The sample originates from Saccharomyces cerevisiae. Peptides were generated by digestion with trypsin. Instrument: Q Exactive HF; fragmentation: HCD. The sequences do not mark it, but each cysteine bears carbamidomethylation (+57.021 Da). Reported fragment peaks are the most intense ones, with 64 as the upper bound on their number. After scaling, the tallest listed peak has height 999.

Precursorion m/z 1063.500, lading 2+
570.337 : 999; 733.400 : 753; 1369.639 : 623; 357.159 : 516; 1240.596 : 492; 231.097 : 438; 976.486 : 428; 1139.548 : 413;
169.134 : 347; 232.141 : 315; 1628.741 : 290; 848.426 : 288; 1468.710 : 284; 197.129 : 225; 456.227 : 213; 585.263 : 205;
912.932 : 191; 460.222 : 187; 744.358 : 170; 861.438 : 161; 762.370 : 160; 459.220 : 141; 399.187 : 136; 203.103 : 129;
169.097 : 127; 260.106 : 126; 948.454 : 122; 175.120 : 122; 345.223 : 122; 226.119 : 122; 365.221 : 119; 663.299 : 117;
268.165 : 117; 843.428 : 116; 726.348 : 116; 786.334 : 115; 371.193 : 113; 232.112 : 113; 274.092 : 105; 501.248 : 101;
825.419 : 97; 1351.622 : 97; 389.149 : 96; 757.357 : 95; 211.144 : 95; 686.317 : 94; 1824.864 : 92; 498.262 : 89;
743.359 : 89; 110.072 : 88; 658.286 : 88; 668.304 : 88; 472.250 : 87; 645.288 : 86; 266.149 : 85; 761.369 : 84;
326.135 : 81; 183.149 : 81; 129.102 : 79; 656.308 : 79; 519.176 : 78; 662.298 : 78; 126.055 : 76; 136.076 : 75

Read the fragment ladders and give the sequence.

The precursor appears at m/z 1063.500 with charge 2+; its neutral mass is 2124.985 Da.

Beginning at water plus a proton (19.018), read the y ions from the C-terminus:
y1 175.120: +156.102 = R
y2 232.141: +57.021 = G
y3 345.223: +113.082 = L/I
y5 570.337: +225.114 = a gap, perhaps P + Q
y6 733.400: +163.063 = Y
y7 848.426: +115.026 = D
y8 976.486: +128.060 = Q
y9 1139.548: +163.062 = Y
y10 1240.596: +101.048 = T
y11 1369.639: +129.043 = E
y12 1468.710: +99.071 = V
y13 1628.741: +160.031 = C(+57.02)
y15 1824.864: +196.123 = a gap, perhaps P + V
Last y ion to MH+: 301.13 = a gap, left open

b series read N-terminus first; origin at a proton (1.007):
b2 231.097: +230.090 = a gap, perhaps E + T, or M + V
b4 399.187: +168.090 = a gap, perhaps A + P
b5 498.262: +99.075 = V
b6 658.286: +160.024 = C(+57.02)
b7 757.357: +99.071 = V

b 231.097 plus y 1824.864 differs from the neutral mass plus two protons by 71.04 = A
b 399.187 plus y 1824.864 differs from the neutral mass plus two protons by 97.05 = P

Putting the steps together: (230.090 Da)APVCVETYQDY(225.114 Da)LGR. This is not a full sequence. Any L could be I.

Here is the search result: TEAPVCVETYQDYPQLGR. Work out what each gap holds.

230.090 Da is TE, whose residues add up to 230.090.
225.114 Da is PQ, whose residues add up to 225.111.
Peptide mass: 2124.979 Da (calculated).

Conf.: confident
Marked peaks:
| m/z | ion |
|---|---|
| 570.337 | y(5) |
| 733.400 | y(6) |
| 1369.639 | y(11) |
| 357.159 | int PVC |
| 1240.596 | y(10) |
| 231.097 | b(2) |
| 976.486 | y(8) |
| 1139.548 | y(9) |
| 169.134 | int PV-CO |
| 232.141 | y(2) |
| 1628.741 | y(13) |
| 848.426 | y(7) |
| 1468.710 | y(12) |
| 197.129 | int PV |
| 456.227 | int PVCV |
| 912.932 | y(15)(2+) |
| 399.187 | b(4) |
| 203.103 | a(2) |
| 169.097 | int AP |
| 260.106 | int VC |
| 948.454 | y(16)(2+) |
| 175.120 | y(1) |
| 345.223 | y(3) |
| 226.119 | int PQ |
| 268.165 | int APV |
| 726.348 | y(12)-NH3(2+) |
| 371.193 | a(4) |
| 232.112 | int VC-CO |
| 1351.622 | y(11)-H2O |
| 389.149 | int CVE |
| 757.357 | b(7) |
| 686.317 | int PVCVET |
| 1824.864 | y(15) |
| 498.262 | b(5) |
| 658.286 | b(6) |
| 136.076 | imm Y |